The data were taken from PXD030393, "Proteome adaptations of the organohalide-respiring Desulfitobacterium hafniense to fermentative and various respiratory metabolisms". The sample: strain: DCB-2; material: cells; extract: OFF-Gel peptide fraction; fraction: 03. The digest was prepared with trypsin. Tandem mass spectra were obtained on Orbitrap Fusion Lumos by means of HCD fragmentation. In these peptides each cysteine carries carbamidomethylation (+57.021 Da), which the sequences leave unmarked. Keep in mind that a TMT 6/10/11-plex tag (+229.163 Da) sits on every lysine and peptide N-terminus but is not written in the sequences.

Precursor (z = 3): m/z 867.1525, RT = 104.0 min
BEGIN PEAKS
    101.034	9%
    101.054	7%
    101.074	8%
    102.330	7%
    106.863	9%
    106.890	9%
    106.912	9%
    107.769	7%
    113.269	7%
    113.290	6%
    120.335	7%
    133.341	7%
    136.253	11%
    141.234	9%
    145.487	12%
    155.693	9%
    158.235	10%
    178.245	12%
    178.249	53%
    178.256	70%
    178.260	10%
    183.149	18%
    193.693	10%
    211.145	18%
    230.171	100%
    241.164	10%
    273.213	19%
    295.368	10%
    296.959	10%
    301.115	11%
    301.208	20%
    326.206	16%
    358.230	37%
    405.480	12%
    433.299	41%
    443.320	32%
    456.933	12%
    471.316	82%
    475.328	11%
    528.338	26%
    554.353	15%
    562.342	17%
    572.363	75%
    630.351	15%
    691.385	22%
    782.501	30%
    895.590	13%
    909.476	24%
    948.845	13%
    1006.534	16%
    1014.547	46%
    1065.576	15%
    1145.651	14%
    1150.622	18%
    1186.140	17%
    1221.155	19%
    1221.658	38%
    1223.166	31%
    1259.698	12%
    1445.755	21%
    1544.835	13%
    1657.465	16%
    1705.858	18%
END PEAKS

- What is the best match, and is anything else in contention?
  AGLTPILCVGENLANREEGK [confident]

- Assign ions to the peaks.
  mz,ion
183.149,int PI-28
211.145,int PI
230.171,whole tag
273.213,a1
301.115,int GEN
301.208,b1
358.230,b2
433.299,y2
443.320,a3
471.316,b3
554.353,b4-18
562.342,y3
572.363,b4
630.351,y9^2
691.385,y4
782.501,b6
895.590,b7
909.476,y14^2
1014.547,y16^2
1145.651,y8
1259.698,y9
1445.755,y11
1544.835,y12

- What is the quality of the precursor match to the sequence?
  Referenced to the computed m/z of 867.1474, the error is +5.8 ppm.

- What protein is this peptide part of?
  Triosephosphate isomerase (tpiA, B8FXW1), residues 121 to 140.